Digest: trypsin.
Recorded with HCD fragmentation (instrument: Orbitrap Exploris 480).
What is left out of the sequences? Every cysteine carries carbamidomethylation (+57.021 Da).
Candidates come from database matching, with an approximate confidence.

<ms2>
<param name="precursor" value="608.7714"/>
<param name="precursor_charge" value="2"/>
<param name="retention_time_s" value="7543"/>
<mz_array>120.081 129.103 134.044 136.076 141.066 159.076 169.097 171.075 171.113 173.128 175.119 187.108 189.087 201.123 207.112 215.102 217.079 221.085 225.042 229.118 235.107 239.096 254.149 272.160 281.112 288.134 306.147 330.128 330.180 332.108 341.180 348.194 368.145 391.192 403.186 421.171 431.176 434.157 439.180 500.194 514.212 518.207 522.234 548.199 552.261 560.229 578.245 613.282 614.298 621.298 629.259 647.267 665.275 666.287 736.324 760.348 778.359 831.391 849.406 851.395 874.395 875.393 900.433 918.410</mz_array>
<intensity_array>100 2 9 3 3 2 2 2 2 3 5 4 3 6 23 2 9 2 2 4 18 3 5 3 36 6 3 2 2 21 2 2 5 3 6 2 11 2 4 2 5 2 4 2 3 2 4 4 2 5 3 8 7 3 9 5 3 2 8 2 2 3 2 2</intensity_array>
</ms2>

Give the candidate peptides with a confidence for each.
TDDVFSIASFD
Estimated confidence: 99%

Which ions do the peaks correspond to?
120.08: immonium F | 134.04: y1 | 141.07: int. AS-H2O | 159.08: int. AS | 173.13: int. SI-CO | 187.11: int. DV-CO | 189.09: a2 | 201.12: int. SI | 207.11: int. FS-CO | 215.10: int. DV | 217.08: b2 | 235.11: int. FS | 254.15: int. SIA-H2O | 272.16: int. SIA | 281.11: y2 | 330.13: int. DDV | 330.18: int. FSI-H2O | 332.11: b3 | 348.19: int. FSI | 368.15: y3 | 421.17: y4-H2O | 431.18: b4 | 439.18: y4 | 552.26: y5 | 560.23: b5-H2O | 578.25: b5 | 647.27: b6-H2O | 665.28: b6 | 760.35: b7-H2O | 778.36: b7 | 831.39: b8-H2O | 918.41: b9-H2O